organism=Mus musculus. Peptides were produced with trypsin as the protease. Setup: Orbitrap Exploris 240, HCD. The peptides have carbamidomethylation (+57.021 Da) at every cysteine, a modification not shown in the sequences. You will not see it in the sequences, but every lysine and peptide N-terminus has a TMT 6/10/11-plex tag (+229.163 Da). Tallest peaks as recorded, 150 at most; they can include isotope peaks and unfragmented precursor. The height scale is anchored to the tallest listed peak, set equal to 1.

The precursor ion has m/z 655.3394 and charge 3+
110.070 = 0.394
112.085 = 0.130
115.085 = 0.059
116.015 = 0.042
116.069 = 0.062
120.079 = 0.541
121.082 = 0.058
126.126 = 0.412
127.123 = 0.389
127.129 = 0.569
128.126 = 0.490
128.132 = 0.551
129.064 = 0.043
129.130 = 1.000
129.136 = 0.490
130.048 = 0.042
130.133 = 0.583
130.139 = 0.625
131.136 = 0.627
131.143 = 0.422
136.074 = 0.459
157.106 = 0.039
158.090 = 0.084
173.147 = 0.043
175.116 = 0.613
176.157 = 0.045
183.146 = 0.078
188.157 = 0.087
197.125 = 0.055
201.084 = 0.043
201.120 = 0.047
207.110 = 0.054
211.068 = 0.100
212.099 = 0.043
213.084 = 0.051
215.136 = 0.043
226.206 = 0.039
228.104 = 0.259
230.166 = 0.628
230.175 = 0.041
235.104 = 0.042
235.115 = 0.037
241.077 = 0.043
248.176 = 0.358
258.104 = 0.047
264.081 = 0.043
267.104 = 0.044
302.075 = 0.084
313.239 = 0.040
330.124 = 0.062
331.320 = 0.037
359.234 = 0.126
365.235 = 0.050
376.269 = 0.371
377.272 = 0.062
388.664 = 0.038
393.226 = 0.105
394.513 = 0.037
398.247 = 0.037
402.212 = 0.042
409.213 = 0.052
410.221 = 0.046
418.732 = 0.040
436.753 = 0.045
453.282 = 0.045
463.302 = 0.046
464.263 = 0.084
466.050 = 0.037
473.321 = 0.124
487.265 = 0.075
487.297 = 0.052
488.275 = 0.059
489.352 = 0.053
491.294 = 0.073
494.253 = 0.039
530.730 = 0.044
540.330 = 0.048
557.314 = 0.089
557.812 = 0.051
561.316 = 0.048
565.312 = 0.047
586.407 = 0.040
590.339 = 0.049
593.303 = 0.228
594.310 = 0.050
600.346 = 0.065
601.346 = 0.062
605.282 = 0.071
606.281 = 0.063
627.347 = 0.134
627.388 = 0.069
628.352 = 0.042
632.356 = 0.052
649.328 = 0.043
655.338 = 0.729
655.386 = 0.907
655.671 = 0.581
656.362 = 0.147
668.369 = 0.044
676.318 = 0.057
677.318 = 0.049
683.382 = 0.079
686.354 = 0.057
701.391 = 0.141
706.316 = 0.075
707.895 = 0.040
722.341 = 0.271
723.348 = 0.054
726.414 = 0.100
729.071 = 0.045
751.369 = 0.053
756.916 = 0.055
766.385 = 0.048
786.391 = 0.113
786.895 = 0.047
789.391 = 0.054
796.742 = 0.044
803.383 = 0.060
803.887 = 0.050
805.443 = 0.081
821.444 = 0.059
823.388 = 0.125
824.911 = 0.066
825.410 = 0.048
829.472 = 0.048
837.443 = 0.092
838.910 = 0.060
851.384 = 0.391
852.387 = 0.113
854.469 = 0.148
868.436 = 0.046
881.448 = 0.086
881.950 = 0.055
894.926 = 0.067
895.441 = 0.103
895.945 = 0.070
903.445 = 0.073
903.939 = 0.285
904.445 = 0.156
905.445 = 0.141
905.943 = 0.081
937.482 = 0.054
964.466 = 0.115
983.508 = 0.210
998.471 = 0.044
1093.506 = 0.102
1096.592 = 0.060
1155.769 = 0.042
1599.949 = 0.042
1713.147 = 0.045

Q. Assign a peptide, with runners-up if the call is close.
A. YAEEELEQVREALR
Probability correct: 99%

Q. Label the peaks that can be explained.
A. 129.130 = reporter, 655.338 = p+++, 230.166 = intact tag, 131.136 = reporter, 130.139 = reporter, 175.116 = y(1), 130.133 = reporter, 655.671 = p+++ isotope, 127.129 = reporter, 128.132 = reporter, 128.126 = reporter, 129.136 = reporter, 136.074 = Y immonium, 131.143 = reporter, 126.126 = reporter, 851.384 = b(5), 127.123 = reporter, 722.341 = b(4), 593.303 = b(3), 983.508 = y(8)-NH3, 854.469 = y(7)-NH3, 627.347 = y(5)-NH3, 112.085 = R-NH3 immonium, 359.234 = y(3), 823.388 = a(5), 964.466 = b(6), 852.387 = b(5) isotope, 786.391 = y(13)++, 393.226 = b(1), 895.441 = b(13)++, 1093.506 = b(7), 726.414 = y(6)-NH3, 557.314 = y(9)++, 464.263 = b(2), 158.090 = y(1)-NH3, 895.945 = b(13)++ isotope, 330.124 = int. AEE, 1096.592 = y(9)-NH3, 838.910 = b(12)++, 803.383 = b(11)++, 488.275 = y(4), 686.354 = y(11)++, 723.348 = b(4) isotope, 557.812 = y(9)++ isotope, 594.310 = b(3) isotope, 803.887 = b(11)++ isotope, 365.235 = a(1), 786.895 = y(13)++ isotope, 565.312 = a(3), 649.328 = p-H2O+++, 628.352 = y(5)-NH3 isotope, 157.106 = y(1)-H2O

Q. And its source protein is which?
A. Stromal interaction molecule 1 (Stim1, P70302), residues 316 to 329.

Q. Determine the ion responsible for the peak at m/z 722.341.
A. m/z 722.341: b(4), the first 4 residues (YAEE), charge 1+.

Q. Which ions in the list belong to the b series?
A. b1, b2, b3, b4, b5, b6, b7, b11, b12 and b13.

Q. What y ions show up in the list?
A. y1, y3, y4, y9, y11 and y13.